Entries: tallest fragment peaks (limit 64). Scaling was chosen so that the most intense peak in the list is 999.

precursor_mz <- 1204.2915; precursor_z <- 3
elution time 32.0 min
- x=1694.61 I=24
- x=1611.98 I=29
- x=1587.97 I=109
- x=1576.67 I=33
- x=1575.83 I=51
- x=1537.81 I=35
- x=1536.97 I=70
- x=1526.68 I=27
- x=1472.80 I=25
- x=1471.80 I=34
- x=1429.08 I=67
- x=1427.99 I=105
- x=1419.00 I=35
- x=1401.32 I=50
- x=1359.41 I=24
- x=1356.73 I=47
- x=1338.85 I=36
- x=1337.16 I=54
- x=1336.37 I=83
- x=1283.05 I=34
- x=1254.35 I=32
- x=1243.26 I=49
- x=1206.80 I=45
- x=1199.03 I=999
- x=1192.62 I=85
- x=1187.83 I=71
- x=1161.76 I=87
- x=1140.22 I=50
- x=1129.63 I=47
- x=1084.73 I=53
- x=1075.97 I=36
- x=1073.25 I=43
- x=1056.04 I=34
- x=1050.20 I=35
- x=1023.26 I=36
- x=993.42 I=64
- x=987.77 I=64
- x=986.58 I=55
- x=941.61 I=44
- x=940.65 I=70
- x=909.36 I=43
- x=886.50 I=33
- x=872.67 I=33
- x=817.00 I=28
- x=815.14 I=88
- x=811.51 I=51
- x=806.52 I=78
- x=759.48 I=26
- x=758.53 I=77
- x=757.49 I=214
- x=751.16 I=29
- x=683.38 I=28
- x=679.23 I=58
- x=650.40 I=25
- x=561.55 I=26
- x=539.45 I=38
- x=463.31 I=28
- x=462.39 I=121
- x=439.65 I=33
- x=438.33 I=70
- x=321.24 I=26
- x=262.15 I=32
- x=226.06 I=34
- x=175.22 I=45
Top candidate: KPLVTGSKEPSITQGNTEDQGSGPSETKPVVSISR
Match confidence: near certain, 99%
Calculated mass: 3609.8486 Da
Share of listed intensity explained: 39%
Taxon: Homo sapiens
Order not fixed by the main ion series: L3-V4, G6-S7, P10-I12, T13-Q14, G15-E18, P24-E26, T27-K28, P29-V31, S32-I33
Annotated peaks: {"y1+": 175.22, "b2+": 226.06, "y2+": 262.15, "b3-H2O+": 321.24, "b4+": 438.33, "y4+": 462.39, "y4+ M+1": 463.31, "b5+": 539.45, "y12++": 650.40, "b7+": 683.38, "y7+": 757.49, "y7+ M+1": 758.53, "b8+": 811.51, "y16++": 815.14, "y17++": 872.67, "b9+": 940.65, "b9+ M+1": 941.61, "y9+": 986.58, "b20++": 1056.04, "y21++": 1073.25, "b21++": 1084.73, "y34+++": 1161.76, "y23++": 1187.83, "y26++": 1336.37, "y13+": 1356.73, "b28++": 1427.99, "y30++": 1536.97}

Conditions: The analysed material came from Homo sapiens. GFP-Trap pull-down from transfected HEK cell lysates, on-bead trypsin/LysC digestion, C18 StageTip desalting; nanoLC C18 50 cm, 100 min gradient, Orbitrap Fusion with HCD and ion-trap MS/MS; Sequest HT/Proteome Discoverer search results (.msf). The sample: strain: HEK; material: cell lysate; extract: GFP-Trap immunoprecipitation, on-bead trypsin/LysC digest; time: 2 days after transfection. Proteolysis was carried out with trypsin. MS/MS on Orbitrap Fusion, fragmentation by HCD. Low-resolution MS/MS; allow 0.5 m/z on fragment masses.